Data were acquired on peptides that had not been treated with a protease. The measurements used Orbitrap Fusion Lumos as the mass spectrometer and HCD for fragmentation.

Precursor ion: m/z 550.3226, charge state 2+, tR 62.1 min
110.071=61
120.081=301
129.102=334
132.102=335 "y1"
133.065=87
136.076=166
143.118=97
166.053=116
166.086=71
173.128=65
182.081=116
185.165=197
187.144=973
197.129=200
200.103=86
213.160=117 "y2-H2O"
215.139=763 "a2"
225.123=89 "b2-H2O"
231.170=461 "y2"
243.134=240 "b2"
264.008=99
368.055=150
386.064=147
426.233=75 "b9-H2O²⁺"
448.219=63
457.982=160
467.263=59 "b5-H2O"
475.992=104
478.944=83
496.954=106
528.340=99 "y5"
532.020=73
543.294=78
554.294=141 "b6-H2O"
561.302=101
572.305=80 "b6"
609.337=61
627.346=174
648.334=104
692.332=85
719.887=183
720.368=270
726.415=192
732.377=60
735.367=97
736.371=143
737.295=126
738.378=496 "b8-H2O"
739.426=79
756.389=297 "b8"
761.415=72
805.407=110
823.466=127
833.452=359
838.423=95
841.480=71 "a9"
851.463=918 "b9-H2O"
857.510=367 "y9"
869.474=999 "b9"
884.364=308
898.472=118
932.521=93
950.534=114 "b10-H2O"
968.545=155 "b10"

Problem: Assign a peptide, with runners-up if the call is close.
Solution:
#1 ELGGKSPSIVL (almost certain, 99%)

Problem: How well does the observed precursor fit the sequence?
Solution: By calculation the m/z is 550.3215, which means an error of +2.0 ppm.

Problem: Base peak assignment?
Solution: The peak at m/z 869.474 is assigned to b9, which represents the first 9 residues (ELGGKSPSI), charge 1+.